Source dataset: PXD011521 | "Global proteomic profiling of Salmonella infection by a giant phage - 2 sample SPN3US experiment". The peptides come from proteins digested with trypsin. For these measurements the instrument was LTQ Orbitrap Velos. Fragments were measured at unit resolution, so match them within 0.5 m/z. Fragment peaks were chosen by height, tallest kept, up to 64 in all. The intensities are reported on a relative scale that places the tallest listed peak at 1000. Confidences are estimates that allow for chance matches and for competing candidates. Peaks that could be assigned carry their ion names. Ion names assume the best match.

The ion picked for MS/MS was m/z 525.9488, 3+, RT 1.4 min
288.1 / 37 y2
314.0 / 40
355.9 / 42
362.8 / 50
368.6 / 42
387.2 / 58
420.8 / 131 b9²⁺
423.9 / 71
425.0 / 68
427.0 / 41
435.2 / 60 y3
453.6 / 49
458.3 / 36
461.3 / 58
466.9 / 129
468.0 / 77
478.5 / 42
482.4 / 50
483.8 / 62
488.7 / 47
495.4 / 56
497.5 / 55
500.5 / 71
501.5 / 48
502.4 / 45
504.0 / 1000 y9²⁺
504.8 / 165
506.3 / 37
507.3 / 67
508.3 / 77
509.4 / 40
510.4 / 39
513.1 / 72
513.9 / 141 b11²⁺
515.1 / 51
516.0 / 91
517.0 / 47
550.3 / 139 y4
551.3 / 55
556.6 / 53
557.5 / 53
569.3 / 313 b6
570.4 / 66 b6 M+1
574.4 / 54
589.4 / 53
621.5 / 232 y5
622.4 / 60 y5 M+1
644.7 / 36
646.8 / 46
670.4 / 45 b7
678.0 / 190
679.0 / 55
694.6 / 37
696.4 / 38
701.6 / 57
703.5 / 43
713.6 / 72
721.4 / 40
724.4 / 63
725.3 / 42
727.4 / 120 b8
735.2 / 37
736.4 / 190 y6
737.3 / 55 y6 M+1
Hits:
* VAEVGITGLN(deam)ADFLR (prob. 98%)
Chemical formula: C70H114N18O23
Calculated mass: 1574.8304 Da
Precursor error: -3.7 ppm
Bond coverage: 8 of 14
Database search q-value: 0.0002
Observed mass: 1574.825 Da